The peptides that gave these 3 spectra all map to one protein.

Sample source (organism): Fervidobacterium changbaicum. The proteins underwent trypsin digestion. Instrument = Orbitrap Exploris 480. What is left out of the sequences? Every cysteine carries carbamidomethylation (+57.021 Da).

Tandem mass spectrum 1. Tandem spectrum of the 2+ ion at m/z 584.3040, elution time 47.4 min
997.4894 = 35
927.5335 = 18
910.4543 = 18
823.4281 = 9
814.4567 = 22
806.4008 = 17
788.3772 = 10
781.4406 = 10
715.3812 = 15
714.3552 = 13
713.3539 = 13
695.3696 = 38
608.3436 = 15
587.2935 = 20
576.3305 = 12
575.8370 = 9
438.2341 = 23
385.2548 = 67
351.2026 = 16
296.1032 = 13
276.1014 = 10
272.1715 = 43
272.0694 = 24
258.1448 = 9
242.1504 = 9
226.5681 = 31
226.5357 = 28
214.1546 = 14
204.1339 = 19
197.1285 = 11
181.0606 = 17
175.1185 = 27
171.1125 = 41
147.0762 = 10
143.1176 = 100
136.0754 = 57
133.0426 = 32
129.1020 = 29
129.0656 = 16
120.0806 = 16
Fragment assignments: [(204.1339, "y2"), (351.2026, "y3"), (438.2341, "y4"), (608.3436, "y6"), (695.3696, "y7"), (823.4281, "y8"), (910.4543, "y9"), (997.4894, "y10"), (171.1125, "b2"), (258.1448, "b3"), (129.1020, "y1-18"), (806.4008, "y8-17"), (713.3539, "b8-17"), (143.1176, "a2"), (120.0806, "imm(F)")]
Potential peptides:
1) GLSSQSGLSFGK (0.99)

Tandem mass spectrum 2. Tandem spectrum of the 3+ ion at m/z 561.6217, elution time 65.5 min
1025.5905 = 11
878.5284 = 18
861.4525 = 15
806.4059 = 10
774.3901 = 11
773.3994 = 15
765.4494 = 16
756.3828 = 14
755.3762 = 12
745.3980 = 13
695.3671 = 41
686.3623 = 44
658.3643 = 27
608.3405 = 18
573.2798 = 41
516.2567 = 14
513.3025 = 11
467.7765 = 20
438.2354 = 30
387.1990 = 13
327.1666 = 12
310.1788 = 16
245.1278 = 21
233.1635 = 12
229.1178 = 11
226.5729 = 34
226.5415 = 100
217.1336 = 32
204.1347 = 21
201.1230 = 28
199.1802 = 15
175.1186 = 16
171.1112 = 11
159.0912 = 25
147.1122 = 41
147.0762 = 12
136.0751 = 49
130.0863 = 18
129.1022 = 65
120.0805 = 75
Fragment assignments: [(147.1122, "y1"), (204.1347, "y2"), (438.2354, "y4"), (608.3405, "y6"), (695.3671, "y7"), (516.2567, "b4"), (573.2798, "b5"), (686.3623, "b6"), (773.3994, "b7"), (387.1990, "b7^2"), (129.1022, "y1-18"), (130.0863, "y1-17"), (806.4059, "y8-17"), (755.3762, "b7-18"), (658.3643, "a6"), (745.3980, "a7"), (120.0805, "imm(F)")]
Potential peptides:
1) DRPFGLSSQSGLSFGK (0.99)

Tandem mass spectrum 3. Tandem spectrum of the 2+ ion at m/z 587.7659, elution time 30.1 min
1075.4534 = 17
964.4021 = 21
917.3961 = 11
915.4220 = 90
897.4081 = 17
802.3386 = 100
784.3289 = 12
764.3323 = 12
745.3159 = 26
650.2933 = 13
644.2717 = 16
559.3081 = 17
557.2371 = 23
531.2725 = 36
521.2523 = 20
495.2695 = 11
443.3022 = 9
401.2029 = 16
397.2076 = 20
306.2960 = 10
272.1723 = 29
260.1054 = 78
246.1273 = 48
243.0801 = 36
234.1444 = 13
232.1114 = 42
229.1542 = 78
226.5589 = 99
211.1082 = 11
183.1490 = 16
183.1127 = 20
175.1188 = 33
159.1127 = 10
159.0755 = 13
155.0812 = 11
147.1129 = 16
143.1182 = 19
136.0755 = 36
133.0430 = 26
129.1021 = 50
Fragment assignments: [(147.1129, "y1"), (234.1444, "y2"), (397.2076, "y3"), (557.2371, "y4"), (644.2717, "y5"), (745.3159, "y6"), (802.3386, "y7"), (915.4220, "y8"), (1075.4534, "y9"), (260.1054, "b2"), (129.1021, "y1-18"), (784.3289, "y7-18"), (897.4081, "y8-18"), (232.1114, "a2"), (159.0755, "int GT"), (133.0430, "imm(C(cam))"), (136.0755, "imm(Y)")]
Potential peptides:
1) VCLGTSCYSK (0.99)

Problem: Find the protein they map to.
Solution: 4Fe-4S dicluster domain-containing protein (CBS1_01710, A0ABX5QQC3).

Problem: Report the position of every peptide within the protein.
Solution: DRPFGLSSQSGLSFGK (396-411), GLSSQSGLSFGK (400-411), VCLGTSCYSK (583-592).

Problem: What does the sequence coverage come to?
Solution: The coverage comes to 26 of 668 residues, or 4%.